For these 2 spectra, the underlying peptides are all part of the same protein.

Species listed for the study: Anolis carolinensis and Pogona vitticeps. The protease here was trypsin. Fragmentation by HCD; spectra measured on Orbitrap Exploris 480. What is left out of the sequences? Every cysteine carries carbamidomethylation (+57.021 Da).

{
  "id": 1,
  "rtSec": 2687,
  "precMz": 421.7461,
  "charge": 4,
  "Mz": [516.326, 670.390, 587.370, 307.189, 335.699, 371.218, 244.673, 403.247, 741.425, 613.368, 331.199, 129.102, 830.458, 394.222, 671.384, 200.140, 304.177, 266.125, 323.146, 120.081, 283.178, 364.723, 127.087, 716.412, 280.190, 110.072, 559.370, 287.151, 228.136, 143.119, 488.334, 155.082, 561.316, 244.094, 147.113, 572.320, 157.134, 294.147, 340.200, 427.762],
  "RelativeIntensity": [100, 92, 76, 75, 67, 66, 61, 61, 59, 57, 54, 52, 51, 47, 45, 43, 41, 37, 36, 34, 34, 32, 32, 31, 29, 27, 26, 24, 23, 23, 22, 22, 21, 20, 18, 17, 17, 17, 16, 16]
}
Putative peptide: FRVLAENLAGPGKPSK, probability 99%
Annotated peaks: 147.113: y1; 331.199: y3; 613.368: y6; 307.189: y6 2+; 670.390: y7; 335.699: y7 2+; 741.425: y8; 371.218: y8 2+; 427.762: y9 2+; 304.177: b2; 403.247: b3; 516.326: b4; 587.370: b5; 716.412: b6; 830.458: b7; 129.102: y1-H2O; 287.151: b2-NH3; 488.334: a4; 559.370: a5; 127.087: internal GP-CO; 155.082: internal GP; 200.140: internal NL-CO; 228.136: internal NL; 244.094: internal EN; 283.178: internal PGK; 340.200: internal GPGK; 120.081: imm. F

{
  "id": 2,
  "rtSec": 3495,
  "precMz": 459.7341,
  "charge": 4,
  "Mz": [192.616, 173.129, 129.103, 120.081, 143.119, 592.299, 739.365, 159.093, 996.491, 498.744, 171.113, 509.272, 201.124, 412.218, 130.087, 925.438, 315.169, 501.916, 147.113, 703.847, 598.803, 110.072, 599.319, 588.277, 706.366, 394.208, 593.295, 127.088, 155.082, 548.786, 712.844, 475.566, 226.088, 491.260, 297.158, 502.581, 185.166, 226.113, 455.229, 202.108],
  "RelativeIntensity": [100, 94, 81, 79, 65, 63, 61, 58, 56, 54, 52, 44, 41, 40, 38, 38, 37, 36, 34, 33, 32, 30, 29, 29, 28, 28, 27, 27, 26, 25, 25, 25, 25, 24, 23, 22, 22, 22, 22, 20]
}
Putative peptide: VAGSPPMTVAWFHNGHK, probability 99%
Annotated peaks: 147.113: y1; 455.229: y4; 592.299: y5; 739.365: y6; 925.438: y7; 996.491: y8; 498.744: y8 2+; 598.803: y10 2+; 712.844: y12 2+; 475.566: y12 3+; 171.113: b2; 315.169: b4; 412.218: b5; 509.272: b6; 129.103: y1-H2O; 130.087: y1-NH3; 703.847: y12-H2O 2+; 297.158: b4-H2O; 394.208: b5-H2O; 491.260: b6-H2O; 143.119: a2; 173.129: internal TV-CO; 201.124: internal TV; 110.072: imm. H; 120.081: imm. F; 159.093: imm. W

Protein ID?
Titin (TTN, A0ABM5EUM0, Pogona vitticeps).